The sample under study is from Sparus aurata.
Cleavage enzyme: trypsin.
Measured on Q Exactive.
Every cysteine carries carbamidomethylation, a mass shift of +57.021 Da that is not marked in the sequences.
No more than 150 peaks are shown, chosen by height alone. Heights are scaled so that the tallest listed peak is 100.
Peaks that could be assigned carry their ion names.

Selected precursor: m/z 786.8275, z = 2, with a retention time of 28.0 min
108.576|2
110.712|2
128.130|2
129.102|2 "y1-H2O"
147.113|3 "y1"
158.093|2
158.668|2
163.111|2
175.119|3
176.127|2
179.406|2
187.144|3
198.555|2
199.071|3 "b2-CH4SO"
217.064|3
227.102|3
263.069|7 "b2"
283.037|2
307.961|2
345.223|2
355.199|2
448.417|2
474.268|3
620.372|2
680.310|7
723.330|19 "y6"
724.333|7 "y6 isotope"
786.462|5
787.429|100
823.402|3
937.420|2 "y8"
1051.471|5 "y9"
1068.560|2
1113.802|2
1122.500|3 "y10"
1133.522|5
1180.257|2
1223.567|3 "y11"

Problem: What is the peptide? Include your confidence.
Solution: M(+15.99)DSTANDVPNDSYK, near certain

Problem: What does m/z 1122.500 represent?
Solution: At m/z 1122.500: y10, corresponding to the last 10 residues (ANDVPNDSYK), charge 1+.

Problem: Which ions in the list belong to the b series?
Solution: b2.

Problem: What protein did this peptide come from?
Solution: Protein disulfide-isomerase A4 (PDIA4, A0A671WKI0), residues 578 to 591.

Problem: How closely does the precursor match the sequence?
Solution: Calculated m/z: 786.8278; error: -0.3 ppm.